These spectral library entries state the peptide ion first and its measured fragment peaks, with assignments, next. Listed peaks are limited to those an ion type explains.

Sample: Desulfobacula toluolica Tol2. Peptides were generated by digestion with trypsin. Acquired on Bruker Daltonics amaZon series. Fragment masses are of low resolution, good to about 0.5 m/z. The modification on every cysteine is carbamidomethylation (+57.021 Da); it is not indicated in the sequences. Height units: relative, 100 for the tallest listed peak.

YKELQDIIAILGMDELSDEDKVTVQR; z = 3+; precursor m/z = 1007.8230
421.11 : 12 [b(3)]
503.33 : 20 [y(4)]
534.35 : 9 [b(4)]
645.43 : 8 [y(11) 2+ or b(5)-NH3]
662.28 : 12 [b(5)]
710.16 : 14 [y(12) 2+]
713.41 : 5 [y(6)-NH3]
730.50 : 24 [y(6)]
767.64 : 5 [y(13) 2+]
777.40 : 29 [b(6)]
845.64 : 10 [y(7)]
861.11 : 65 [y(15) 2+]
918.30 : 28 [y(16) 2+]
953.55 : 5 [y(25) 3+]
1010.51 : 12 [y(18) 2+]
1066.76 : 25 [y(19) 2+]
1074.51 : 6 [b(9)]
1146.81 : 32 [b(20) 2+]
1187.71 : 35 [b(10)]
1245.09 : 30 [y(22) 2+]
1260.42 : 38 [b(22) 2+]
1301.13 : 69 [y(23) 2+]
1356.74 : 5 [y(24)-H2O 2+]
1357.89 : 11 [b(12)]
1360.24 : 9 [b(24) 2+]
1418.72 : 5 [y(12)]
1603.94 : 12 [b(14)]
1947.79 : 56 [y(17)]
2245.18 : 100 [y(20)]
2360.17 : 87 [y(21)]
Chance of being right: 99%